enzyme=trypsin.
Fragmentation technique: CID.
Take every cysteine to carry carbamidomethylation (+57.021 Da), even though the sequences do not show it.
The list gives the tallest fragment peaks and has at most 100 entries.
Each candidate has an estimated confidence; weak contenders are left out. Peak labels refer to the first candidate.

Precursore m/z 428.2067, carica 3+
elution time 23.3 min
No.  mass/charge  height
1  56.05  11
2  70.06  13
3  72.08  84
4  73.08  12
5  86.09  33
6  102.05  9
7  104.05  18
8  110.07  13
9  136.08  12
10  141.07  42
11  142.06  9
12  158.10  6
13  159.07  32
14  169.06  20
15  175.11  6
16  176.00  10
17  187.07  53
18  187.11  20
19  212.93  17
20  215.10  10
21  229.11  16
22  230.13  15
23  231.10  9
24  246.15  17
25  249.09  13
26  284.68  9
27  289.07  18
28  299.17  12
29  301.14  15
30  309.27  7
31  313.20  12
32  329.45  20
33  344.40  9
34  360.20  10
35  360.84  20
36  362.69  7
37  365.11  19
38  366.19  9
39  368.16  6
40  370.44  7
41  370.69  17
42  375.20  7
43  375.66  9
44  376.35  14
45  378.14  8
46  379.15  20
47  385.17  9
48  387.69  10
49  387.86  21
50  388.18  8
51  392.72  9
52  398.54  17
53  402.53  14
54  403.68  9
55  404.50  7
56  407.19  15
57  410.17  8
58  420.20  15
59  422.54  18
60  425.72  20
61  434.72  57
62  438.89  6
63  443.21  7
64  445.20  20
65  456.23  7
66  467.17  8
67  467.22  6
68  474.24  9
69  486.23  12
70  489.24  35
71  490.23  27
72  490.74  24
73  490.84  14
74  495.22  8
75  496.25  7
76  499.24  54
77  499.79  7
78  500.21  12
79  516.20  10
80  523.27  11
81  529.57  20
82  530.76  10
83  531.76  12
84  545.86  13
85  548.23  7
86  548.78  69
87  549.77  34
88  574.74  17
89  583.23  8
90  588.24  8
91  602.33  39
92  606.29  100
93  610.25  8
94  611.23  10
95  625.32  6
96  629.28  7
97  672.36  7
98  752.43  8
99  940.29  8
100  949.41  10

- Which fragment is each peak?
  - y2 +AR, 246.15
- y3 +E, 375.20
- y4 +N, 489.24
- y5 +L, 602.33
- y7 2+ +EH, 434.72
- y8 2+ +E, 499.24
- y9 2+ +V, 548.78
- y9 3+, 366.19
- y10 2+ +D, 606.29
- b2 +AD, 187.07
- y7-H2O 2+, 425.72
- y8-H2O 2+, 490.23
- a2, 159.07
- prec-NH3 3+, 422.54
- int. VEEH, 495.22
- imm V, 72.08
- imm L/I, 86.09
- imm E, 102.05
- imm H, 110.07
- imm V isotope, 73.08

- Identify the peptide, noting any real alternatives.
  * ADVEEHLNEAR: secure